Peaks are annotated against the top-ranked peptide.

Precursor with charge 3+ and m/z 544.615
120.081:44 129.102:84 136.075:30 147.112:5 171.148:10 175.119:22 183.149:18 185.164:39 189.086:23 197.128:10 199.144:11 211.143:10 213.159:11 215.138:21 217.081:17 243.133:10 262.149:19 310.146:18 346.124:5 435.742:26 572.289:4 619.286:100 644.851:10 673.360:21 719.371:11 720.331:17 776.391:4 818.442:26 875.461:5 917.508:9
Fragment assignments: 175.119: y1 +R, 262.149: y2 +S, 619.286: y5 +PME, 310.146: y5++, 720.331: y6 +T, 217.081: b2 +SE, 346.124: b3 +E, 572.289: b5 +IL, 189.086: a2
Top candidate: SEEILINITPMESR, 0.99
PTMs: none
Intensity explained: 35%
Protein: Endoribonuclease G (RNAse G) (rng, Q88PB3)
Residues: 2-15
Neutral mass: 1630.823 Da
Residues the ladder does not order: S1-E2, I6-I8, P10-E12

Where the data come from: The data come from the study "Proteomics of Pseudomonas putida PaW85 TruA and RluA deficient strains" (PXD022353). In terms of species, the sample is from Pseudomonas putida KT2440. Sample conditions: strain: PaW85 (KT2440 isogenic); material: whole cells; genotype: truA deletion; medium: M9 glucose + casamino acids; time: mid-log phase. Digested with trypsin. Instrument = LTQ Orbitrap XL.